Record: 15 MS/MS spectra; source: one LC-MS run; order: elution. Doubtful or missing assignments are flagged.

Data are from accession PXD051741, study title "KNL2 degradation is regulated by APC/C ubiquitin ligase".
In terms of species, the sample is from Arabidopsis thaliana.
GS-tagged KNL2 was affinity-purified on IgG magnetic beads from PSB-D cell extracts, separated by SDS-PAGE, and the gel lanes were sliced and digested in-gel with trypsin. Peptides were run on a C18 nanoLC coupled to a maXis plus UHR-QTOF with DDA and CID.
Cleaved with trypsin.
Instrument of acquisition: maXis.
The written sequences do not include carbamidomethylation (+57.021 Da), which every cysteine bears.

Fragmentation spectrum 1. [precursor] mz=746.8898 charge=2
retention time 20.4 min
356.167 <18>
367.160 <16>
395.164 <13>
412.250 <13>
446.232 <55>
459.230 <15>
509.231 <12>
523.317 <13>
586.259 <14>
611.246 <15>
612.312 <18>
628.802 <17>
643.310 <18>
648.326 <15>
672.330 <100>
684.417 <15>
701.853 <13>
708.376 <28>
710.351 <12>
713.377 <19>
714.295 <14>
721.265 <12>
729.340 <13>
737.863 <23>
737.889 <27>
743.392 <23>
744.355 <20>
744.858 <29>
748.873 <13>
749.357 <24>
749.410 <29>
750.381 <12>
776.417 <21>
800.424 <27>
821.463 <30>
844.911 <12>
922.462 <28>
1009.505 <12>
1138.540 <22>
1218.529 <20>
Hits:
- KALEEHIPESPSR (fairly high)
Modifications: none; Elemental formula: C64H105N19O22; Precursor error: -2.1 ppm; Share of listed intensity explained: 33%; Bond coverage: 4 of 12; Measured neutral mass: 1491.765 Da
Fragment matches: {"672.33": "y6", "446.23": "y4", "821.46": "b7", "922.46": "y8", "708.38": "b6", "737.89": "p-H2O(2+)", "509.23": "int(LEEH)"}

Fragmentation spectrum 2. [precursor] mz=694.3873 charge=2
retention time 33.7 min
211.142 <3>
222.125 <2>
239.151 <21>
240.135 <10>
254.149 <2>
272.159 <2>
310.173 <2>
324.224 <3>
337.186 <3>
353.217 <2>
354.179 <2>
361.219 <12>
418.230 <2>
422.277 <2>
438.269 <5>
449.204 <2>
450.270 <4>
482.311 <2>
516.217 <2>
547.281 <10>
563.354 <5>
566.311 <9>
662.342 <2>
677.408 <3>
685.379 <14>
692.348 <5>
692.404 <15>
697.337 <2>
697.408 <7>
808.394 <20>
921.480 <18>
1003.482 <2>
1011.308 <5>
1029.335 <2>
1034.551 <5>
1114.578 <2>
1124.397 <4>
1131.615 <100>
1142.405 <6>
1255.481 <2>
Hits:
- QKPIINFADSVR (high)
Modifications: none; Elemental formula: C62H102N18O18; Precursor error: -1.4 ppm; Share of listed intensity explained: 76%; Bond coverage: 7 of 11; Measured neutral mass: 1386.760 Da
Fragment matches: {"1131.62": "y10", "239.15": "b2-H2O", "808.39": "y7", "921.48": "y8", "685.38": "p-H2O(2+)", "361.22": "y3", "240.14": "b2-NH3", "547.28": "y5", "566.31": "y10(2+)", "563.35": "b5-NH3", "1034.55": "y9", "438.27": "int(PIIN)", "450.27": "b4-NH3", "337.19": "b3-NH3", "211.14": "int(PI)", "1114.58": "b10"}

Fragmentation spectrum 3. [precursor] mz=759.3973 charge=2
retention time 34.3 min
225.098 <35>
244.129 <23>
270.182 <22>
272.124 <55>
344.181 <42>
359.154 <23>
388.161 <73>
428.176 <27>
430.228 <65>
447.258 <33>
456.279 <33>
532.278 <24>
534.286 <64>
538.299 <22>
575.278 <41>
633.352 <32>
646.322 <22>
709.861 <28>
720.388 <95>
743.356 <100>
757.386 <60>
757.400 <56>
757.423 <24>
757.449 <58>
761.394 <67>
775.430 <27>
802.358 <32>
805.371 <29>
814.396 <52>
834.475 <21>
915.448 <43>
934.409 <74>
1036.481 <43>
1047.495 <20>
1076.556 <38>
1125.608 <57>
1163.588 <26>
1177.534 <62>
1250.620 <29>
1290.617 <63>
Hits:
- VKLDFTAPSEPGEK (high)
Modifications: none; Elemental formula: C68H108N16O23; Precursor error: +1.8 ppm; Share of listed intensity explained: 29%; Bond coverage: 8 of 13; Measured neutral mass: 1516.780 Da
Fragment matches: {"743.36": "y7", "430.23": "y4", "1290.62": "y12", "1177.53": "y11", "814.40": "y8", "915.45": "y9", "456.28": "b4", "709.86": "y13(2+)", "775.43": "b7", "757.42": "b7-H2O"}

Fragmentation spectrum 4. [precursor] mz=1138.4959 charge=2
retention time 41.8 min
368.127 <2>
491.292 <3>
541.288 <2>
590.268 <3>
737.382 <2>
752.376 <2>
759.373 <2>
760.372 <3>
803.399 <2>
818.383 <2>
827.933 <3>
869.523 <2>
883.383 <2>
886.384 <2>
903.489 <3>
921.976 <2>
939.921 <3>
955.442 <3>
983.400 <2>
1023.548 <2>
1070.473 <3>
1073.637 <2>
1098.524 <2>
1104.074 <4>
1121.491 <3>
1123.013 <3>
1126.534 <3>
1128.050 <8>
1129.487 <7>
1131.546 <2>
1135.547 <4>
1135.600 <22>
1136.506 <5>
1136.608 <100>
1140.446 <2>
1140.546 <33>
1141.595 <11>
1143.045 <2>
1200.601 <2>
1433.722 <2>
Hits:
- DHDGTQLTDDEALQFHYDR (low)
Measured neutral mass: 2274.977 Da
Fragment matches: {"1129.49": "p-H2O(2+)", "590.27": "y4", "368.13": "b3", "983.40": "b9"}

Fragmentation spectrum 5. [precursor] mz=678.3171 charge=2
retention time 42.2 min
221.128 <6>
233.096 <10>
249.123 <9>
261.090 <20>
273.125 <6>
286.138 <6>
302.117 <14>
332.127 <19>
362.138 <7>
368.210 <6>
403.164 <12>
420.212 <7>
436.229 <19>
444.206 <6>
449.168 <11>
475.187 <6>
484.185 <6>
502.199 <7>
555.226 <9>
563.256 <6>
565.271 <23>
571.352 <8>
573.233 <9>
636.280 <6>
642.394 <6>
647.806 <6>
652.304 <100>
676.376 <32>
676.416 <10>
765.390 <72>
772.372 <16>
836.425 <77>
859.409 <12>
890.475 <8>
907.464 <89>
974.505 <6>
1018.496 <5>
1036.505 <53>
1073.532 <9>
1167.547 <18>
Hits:
- STMEAAISEFNR (high)
Modifications: none; Elemental formula: C56H90N16O21S; Precursor error: +0.7 ppm; Share of listed intensity explained: 75%; Bond coverage: 8 of 11; Measured neutral mass: 1354.620 Da
Fragment matches: {"652.30": "y5", "907.46": "y8", "836.43": "y7", "765.39": "y6", "1036.51": "y9", "565.27": "y4", "261.09": "int(ME)", "332.13": "int(MEA)", "436.23": "y3", "1167.55": "y10", "302.12": "b3-H2O", "403.16": "int(MEAA)", "449.17": "b4", "233.10": "int(TM)", "573.23": "b6-H2O", "362.14": "int(TME)", "502.20": "b5-H2O", "1018.50": "y9-H2O"}

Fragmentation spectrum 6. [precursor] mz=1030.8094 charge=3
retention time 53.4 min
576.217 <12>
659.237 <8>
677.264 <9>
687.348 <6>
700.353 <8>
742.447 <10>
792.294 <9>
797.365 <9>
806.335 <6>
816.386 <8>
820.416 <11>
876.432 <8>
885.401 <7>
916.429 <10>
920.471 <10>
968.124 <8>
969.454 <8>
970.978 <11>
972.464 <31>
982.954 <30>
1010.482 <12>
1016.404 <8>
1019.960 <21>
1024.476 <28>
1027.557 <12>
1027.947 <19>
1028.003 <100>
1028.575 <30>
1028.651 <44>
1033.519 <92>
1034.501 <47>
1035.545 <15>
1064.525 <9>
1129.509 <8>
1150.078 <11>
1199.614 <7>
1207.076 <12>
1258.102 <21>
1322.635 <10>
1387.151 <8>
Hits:
- TSEEETDELILYDASYEVQSEHLPHR (low)
Measured neutral mass: 3089.406 Da
Fragment matches: {"972.46": "y16(2+)", "1258.10": "y21(2+)", "576.22": "b5", "1150.08": "y19(2+)", "1322.64": "y22(2+)", "677.26": "b6", "792.29": "b7", "1016.40": "b9-H2O", "1129.51": "b10-H2O", "968.12": "y24(3+)", "1387.15": "y23(2+)"}

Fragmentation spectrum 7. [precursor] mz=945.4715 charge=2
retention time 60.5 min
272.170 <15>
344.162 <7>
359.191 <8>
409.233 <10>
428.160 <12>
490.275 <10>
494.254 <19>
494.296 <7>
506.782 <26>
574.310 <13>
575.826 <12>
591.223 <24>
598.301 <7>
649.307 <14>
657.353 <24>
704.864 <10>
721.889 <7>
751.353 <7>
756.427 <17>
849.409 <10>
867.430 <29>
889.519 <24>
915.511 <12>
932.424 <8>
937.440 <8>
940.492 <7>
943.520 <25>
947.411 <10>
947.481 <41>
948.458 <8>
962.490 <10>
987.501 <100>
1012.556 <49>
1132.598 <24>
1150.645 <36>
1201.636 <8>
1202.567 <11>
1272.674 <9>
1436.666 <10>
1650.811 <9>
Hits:
- GVPSLFSDLSSLYDHPR (fairly high)
Modifications: none; Elemental formula: C85H128N22O27; Precursor error: -1.8 ppm; Share of listed intensity explained: 12%; Bond coverage: 5 of 16; Measured neutral mass: 1888.928 Da
Fragment matches: {"867.43": "y15(2+)", "272.17": "y2", "1202.57": "y10", "409.23": "y3", "849.41": "b16-H2O(2+)", "1436.67": "y12"}

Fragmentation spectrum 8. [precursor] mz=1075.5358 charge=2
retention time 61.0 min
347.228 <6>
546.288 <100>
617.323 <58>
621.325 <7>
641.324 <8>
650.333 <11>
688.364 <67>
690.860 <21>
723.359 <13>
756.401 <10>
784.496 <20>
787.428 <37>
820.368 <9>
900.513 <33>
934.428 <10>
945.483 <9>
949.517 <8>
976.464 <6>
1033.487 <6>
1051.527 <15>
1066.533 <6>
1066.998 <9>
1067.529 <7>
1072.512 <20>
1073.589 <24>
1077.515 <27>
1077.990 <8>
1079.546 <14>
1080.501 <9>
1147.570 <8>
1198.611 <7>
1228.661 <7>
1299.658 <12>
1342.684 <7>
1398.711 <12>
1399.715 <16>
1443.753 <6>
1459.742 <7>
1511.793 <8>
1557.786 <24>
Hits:
- FEVSDIEQGDM[+15.9949]VPVLQSLK (low)
Measured neutral mass: 2149.057 Da
Fragment matches: {"784.50": "y7", "820.37": "b7", "1459.74": "y13", "347.23": "y3", "1066.53": "p-H2O(2+)"}

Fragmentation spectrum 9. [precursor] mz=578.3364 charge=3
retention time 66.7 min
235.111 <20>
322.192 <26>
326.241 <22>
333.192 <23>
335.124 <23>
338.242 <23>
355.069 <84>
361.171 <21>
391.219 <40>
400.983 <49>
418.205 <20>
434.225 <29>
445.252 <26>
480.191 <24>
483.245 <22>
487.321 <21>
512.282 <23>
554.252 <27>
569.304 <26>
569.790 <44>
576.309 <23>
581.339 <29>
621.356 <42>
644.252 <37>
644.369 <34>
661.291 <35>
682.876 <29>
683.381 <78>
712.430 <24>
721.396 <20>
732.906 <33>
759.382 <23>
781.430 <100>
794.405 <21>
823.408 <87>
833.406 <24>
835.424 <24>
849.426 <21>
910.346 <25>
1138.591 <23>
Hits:
- VGLVILDEIHLLGADR (fairly high)
Modifications: none; Elemental formula: C78H133N21O23; Precursor error: -0.5 ppm; Share of listed intensity explained: 25%; Bond coverage: 6 of 15; Measured neutral mass: 1731.987 Da
Fragment matches: {"781.43": "y7", "569.79": "y10(2+)", "391.22": "y7(2+)", "644.37": "y6", "682.88": "y12(2+)", "512.28": "y9(2+)", "1138.59": "y10", "326.24": "int(LVI)", "418.21": "y4"}

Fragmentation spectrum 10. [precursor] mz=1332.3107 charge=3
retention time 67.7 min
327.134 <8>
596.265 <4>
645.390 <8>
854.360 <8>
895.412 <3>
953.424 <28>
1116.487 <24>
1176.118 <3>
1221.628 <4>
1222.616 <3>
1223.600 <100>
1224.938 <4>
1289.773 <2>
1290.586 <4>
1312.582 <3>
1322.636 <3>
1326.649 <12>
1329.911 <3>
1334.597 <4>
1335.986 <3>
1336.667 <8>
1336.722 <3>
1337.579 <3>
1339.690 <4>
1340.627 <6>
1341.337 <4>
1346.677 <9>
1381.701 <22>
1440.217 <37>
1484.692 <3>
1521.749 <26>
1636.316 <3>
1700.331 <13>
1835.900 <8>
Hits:
- YYPTAEEVYGEDVETLVMDEDEQPLEQPIIKPVR (low)
Measured neutral mass: 3993.910 Da
Fragment matches: {"1223.60": "y32(3+)", "1440.22": "y25(2+)", "953.42": "b8", "1521.75": "y26(2+)", "1116.49": "b9", "1700.33": "y29(2+)", "327.13": "b2", "854.36": "b7", "596.27": "b5"}

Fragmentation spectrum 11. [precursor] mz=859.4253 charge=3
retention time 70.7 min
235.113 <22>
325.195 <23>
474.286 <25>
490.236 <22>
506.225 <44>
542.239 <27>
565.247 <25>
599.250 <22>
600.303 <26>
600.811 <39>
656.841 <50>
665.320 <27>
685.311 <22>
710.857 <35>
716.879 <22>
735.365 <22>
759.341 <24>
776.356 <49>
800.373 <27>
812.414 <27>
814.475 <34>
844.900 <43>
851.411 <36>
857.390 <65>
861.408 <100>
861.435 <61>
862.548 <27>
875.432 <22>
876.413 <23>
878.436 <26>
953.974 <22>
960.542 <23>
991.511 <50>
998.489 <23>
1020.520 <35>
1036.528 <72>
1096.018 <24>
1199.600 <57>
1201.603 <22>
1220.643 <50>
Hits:
- IDNYPEIFASNLPNLVNATEEGR (low)
Measured neutral mass: 2575.254 Da
Fragment matches: {"1199.60": "y11", "656.84": "y12(2+)", "776.36": "y7", "506.23": "b4", "600.30": "y11(2+)", "875.43": "y8"}

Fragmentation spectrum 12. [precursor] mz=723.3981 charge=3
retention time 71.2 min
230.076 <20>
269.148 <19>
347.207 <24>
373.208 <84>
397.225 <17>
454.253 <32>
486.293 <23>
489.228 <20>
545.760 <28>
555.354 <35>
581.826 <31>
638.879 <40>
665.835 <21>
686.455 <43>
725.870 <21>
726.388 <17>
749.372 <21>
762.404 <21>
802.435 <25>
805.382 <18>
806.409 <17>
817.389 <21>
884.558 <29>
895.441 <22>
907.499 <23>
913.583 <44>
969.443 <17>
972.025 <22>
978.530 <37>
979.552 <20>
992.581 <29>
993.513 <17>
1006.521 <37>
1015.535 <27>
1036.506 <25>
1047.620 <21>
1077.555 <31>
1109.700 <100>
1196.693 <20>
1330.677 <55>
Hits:
- LPAQAIGAAGGALAIMEFIPEK (fairly high)
Modifications: none; Elemental formula: C99H162N24O28S; Precursor error: +0.6 ppm; Share of listed intensity explained: 22%; Bond coverage: 7 of 21; Measured neutral mass: 2167.172 Da
Fragment matches: {"373.21": "y3", "978.53": "b12", "1006.52": "y8", "1077.56": "y9", "486.29": "y4", "907.50": "b11", "762.40": "y6"}

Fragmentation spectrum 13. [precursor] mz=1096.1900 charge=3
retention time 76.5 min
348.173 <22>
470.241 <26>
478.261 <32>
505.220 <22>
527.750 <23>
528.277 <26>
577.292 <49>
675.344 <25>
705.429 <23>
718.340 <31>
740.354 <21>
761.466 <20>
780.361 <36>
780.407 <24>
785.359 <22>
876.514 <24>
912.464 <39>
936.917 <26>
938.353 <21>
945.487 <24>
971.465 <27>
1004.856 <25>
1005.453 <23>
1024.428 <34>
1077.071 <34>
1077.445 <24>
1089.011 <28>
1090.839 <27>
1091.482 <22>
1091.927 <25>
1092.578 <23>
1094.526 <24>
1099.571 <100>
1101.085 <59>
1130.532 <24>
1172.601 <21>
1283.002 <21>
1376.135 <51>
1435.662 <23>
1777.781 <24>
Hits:
- KDGQVFYSMLFENNSQSVLDGFMIQFNK (low)
Measured neutral mass: 3285.548 Da
Fragment matches: {"1376.14": "b24(2+)", "780.36": "b13(2+)", "528.28": "b5", "675.34": "b6", "780.41": "y6", "1094.53": "b19(2+)"}

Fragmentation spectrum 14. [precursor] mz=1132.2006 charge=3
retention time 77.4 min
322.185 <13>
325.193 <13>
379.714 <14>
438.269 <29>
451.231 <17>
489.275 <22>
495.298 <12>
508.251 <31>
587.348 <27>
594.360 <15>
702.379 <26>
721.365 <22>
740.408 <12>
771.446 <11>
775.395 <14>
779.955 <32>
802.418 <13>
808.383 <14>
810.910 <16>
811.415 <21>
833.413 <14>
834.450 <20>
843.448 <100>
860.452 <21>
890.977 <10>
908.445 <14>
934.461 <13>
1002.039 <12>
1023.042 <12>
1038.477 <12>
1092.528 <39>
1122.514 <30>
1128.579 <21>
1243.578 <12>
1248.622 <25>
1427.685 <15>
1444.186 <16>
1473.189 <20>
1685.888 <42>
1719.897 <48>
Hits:
- DAVEISEHENESISQSLVEFIETSNVGEFR (fairly high)
Modifications: none; Elemental formula: C145H224N38O56; Precursor error: -1.4 ppm; Share of listed intensity explained: 26%; Bond coverage: 9 of 29; Measured neutral mass: 3393.580 Da
Fragment matches: {"508.25": "y4", "1122.51": "b20(2+)", "1248.62": "y22-H2O(2+)", "721.37": "y6", "811.42": "y14-H2O(2+)", "451.23": "y3", "1444.19": "b26(2+)", "1427.69": "y12", "808.38": "y7", "322.19": "y2", "1038.48": "y9", "1243.58": "b22(2+)"}

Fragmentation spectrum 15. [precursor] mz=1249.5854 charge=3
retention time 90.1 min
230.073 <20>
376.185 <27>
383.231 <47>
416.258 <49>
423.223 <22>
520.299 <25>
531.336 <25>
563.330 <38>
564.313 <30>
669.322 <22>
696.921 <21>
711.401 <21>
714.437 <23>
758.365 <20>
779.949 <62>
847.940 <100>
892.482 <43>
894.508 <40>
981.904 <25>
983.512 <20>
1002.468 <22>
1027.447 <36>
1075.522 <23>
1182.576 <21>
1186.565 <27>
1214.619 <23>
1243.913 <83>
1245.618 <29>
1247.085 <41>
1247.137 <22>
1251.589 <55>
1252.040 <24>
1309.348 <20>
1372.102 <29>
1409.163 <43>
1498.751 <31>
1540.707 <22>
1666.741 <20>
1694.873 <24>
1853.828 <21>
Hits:
- TDPQGAVNFALMMSQMEGGSPVDYNTITDLFLQR (low)
Measured neutral mass: 3745.734 Da
Fragment matches: {"847.94": "y14(2+)", "1243.91": "p-NH3(3+)", "1251.59": "y22(2+)", "416.26": "y3", "1409.16": "y25(2+)", "892.48": "y7", "563.33": "y4", "1498.75": "y12", "376.19": "int(DLF)", "1694.87": "y14", "669.32": "b7"}